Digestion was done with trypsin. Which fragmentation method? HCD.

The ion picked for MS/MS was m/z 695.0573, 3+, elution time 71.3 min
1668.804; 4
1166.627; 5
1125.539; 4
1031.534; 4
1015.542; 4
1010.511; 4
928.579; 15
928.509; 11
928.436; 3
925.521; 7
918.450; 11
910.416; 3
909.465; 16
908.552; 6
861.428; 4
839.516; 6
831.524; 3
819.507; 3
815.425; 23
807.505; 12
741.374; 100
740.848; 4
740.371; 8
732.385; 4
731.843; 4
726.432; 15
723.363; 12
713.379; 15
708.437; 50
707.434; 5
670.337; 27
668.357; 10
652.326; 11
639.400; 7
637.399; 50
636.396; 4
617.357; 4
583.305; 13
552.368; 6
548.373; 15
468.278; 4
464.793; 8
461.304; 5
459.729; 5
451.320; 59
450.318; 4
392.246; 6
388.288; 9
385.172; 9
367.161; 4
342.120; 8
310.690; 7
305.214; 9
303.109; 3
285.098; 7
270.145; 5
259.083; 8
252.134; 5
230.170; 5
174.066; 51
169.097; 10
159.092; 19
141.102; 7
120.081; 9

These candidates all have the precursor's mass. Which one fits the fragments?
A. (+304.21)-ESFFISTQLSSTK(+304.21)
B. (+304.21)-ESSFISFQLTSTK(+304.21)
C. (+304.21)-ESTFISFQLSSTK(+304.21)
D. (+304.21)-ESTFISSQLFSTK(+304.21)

Answer: A

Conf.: probable, 95%
Ions assigned:
y1 451.320
b4 815.425
y4 726.432
b5 928.509
b3 668.357
F immonium 120.081
tag ion 305.214
y3 639.400
y2 552.368
y5 839.516
b6 1015.542